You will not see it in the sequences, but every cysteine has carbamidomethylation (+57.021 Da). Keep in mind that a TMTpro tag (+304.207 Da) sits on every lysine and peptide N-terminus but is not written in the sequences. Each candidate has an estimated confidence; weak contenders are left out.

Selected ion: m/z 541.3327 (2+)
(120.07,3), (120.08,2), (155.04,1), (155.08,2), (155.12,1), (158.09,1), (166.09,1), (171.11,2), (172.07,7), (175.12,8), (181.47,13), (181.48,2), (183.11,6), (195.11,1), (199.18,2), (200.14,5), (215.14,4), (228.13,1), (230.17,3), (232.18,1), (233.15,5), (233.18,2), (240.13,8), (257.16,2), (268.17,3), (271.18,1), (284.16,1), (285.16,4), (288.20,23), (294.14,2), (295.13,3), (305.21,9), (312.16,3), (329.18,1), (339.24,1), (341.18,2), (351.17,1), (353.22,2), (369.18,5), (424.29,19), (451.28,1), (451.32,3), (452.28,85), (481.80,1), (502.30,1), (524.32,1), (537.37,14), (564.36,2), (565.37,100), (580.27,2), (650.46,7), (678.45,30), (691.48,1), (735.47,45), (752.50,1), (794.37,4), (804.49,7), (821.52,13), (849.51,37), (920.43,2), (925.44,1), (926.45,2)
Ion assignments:
120.07,y1
233.15,y2
452.28,b1
565.37,b2
678.45,b3
735.47,b4
849.51,b5
215.14,y2-H2O
329.18,y3-H2O
424.29,a1
537.37,a2
650.46,a3
821.52,a5
171.11,internal-LG
172.07,internal-GN
200.14,internal-NL-CO
228.13,internal-NL
285.16,internal-LGN
120.08,Imm-F
305.21,tag ion
Proposed peptide: FLLGNLT, 90%; else FILGNLT, 5%
PTMs: only the fixed ones | Mass error: +0.4 ppm | Intensity explained: 75% | Stretches of unproven order: none

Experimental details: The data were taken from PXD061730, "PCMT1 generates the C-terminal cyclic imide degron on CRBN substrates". Organisms in this study: Homo sapiens and Mus musculus. Conditions of this sample: run type: fraction series; material: hippocampus; tmt channels: wild type and Crbn knockout mice (4 each); fraction: 7. Digestion of the proteins employed trypsin. Acquired on Orbitrap Eclipse with HCD.